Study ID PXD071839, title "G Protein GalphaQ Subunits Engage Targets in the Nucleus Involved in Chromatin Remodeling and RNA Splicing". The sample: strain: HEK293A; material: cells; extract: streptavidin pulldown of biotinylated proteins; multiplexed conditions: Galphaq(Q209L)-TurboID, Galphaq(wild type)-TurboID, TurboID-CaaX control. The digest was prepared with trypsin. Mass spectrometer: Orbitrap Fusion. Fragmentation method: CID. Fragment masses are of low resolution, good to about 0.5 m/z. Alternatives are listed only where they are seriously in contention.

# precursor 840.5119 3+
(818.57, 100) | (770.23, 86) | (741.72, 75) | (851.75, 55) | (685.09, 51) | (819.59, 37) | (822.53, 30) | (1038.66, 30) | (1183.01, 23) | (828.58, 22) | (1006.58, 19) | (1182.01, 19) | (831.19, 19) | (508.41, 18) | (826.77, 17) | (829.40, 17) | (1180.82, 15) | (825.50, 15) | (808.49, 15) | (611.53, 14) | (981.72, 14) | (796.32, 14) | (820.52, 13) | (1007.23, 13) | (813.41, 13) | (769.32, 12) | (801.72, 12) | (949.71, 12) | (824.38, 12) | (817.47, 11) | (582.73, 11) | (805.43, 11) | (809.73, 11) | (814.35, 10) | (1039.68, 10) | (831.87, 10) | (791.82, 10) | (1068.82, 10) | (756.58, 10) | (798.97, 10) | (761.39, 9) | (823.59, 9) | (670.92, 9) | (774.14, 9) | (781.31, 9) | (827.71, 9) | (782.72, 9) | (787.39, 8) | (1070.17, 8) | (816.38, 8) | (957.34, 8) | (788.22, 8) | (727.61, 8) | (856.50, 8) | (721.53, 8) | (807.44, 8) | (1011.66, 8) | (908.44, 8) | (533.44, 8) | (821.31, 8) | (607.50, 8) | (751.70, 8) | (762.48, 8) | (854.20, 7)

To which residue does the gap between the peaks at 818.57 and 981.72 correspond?
The distance between the peaks is 163.15, which fits the residue mass of tyrosine (Y), 163.06.

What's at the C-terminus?
Lysine (K)

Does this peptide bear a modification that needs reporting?
Yes, list a TMTpro tag on the N-terminus, a TMTpro tag on K1 and a TMTpro tag on K15.

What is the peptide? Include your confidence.
* [+304.2071]-K[+304.2071]QISVGFIGYPNVGK[+304.2071] | firm

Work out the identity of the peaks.
508.41 y2, 533.44 b4++, 607.50 y3, 611.53 b6++, 685.09 b7++, 721.53 y4, 741.72 b8++, 770.23 b9++, 818.57 y5, 819.59 y5 isotope, 851.75 b10++, 957.34 b12++, 981.72 y6, 1006.58 b13++, 1038.66 y7, 1039.68 y7 isotope

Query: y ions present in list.
y2, y3, y4, y5, y6 and y7.

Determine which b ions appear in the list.
b4, b6, b7, b8, b9, b10, b12 and b13.